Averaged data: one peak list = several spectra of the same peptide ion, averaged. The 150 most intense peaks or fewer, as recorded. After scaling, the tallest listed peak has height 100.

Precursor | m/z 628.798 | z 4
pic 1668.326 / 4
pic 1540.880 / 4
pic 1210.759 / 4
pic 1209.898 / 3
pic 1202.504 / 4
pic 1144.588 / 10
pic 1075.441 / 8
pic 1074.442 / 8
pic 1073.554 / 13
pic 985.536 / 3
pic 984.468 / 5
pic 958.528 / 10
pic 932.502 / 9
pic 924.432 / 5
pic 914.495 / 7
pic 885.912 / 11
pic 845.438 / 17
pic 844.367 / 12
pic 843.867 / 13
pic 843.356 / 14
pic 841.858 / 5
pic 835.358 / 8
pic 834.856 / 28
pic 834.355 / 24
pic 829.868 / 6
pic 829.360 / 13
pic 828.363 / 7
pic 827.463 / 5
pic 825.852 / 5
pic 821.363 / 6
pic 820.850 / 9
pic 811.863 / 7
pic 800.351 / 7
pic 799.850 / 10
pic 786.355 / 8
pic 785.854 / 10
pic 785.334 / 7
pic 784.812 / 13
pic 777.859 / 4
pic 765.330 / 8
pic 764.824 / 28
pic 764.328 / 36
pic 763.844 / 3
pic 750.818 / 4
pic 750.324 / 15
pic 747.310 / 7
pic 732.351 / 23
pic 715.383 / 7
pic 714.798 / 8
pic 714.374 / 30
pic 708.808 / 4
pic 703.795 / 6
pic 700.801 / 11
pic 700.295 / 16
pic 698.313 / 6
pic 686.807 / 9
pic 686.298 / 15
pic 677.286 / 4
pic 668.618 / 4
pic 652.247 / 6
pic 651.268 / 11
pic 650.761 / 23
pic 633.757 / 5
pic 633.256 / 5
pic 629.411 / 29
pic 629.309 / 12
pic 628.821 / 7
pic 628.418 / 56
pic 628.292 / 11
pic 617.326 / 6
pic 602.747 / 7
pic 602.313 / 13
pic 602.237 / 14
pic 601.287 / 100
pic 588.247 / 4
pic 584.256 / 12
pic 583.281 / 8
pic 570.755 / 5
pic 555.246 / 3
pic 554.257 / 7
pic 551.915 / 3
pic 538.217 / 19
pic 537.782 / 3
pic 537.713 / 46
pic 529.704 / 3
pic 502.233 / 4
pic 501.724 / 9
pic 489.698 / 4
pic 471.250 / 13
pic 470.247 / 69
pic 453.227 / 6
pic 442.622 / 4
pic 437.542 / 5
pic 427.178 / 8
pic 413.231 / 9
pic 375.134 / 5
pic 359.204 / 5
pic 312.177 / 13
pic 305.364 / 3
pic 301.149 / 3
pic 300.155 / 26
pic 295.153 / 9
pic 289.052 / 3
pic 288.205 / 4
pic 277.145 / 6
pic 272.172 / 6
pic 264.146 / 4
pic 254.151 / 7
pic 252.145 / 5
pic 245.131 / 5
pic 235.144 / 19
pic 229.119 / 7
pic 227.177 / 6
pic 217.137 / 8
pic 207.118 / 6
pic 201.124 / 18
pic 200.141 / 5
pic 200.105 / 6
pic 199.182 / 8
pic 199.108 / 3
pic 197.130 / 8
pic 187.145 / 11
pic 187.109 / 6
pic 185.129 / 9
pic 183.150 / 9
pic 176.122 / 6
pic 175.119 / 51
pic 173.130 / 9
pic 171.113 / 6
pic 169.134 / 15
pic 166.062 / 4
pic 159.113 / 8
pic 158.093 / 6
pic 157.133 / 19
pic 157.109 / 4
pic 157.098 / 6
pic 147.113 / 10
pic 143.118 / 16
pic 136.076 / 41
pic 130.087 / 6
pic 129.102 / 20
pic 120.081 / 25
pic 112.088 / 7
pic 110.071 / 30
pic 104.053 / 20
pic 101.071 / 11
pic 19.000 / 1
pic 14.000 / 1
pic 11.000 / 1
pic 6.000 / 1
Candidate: VYGYNNIPDEPVQASLIMGTHR, carrying a potassium ion in place of a proton (+37.956 Da) at an undetermined site (confidence 0.90)
Protein match: Phenylalanine--tRNA ligase beta subunit (pheT, P07395)
Position in protein: 468-489
Species: Escherichia coli
Peak identities: imm. Q 101.071, imm. M 104.053, imm. H 110.071, imm. R-NH3 112.088, imm. Y 136.076, y1-H2O 157.109, y1-NH3 158.093, y1 175.119, y1 isotope 176.122, y3++ 207.118, a2 235.144, b2-H2O 245.131, y2-NH3 295.153, y5++ 301.149, y2 312.177, y3 413.231, internal-MGTH 427.178, y4-NH3 453.227, y4 470.247, y4 isotope 471.250, y5-H2O 583.281, y5-NH3 584.256, y5 601.287, y6 714.374, y6 isotope 715.383, y7 827.463, y8 914.495, y9 985.536, b9 1074.442, b9 isotope 1075.441

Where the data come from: Sample source (organism): Escherichia coli. Ion dissociation was performed by HCD.